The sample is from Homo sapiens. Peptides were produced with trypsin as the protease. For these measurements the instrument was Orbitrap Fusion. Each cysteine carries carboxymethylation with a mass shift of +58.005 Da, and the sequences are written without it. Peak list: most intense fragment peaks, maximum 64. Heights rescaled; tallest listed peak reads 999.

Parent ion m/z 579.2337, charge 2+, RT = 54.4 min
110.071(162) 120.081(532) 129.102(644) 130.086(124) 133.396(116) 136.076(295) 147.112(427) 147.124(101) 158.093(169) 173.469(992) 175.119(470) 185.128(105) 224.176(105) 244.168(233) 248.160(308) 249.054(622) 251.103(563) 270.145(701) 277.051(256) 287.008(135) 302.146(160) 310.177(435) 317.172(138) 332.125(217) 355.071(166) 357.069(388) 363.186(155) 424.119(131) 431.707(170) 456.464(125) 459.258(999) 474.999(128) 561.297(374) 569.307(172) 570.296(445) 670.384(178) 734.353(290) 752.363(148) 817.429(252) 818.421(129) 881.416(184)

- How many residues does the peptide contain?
  Its length is 10 residues.

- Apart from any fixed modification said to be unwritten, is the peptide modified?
  Yes. Modification(s): oxidation on M4.

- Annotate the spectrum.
  Imm-F at 120.081; y1-H2O at 129.102; y1-NH3 at 130.086; y1 at 147.112; y2 at 248.160; a2 at 249.054; b2 at 277.051; b3 at 424.119; y5 at 459.258; y6-H2O at 569.307; y6-NH3 at 570.296; y7 at 734.353; y8-CH4SO at 817.429; y8 at 881.416

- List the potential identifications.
  - DCFM[+15.9949]QPGGTK | confident, 99%

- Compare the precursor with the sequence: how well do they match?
  With a calculated m/z of 579.2337, the error comes to 0.0 ppm.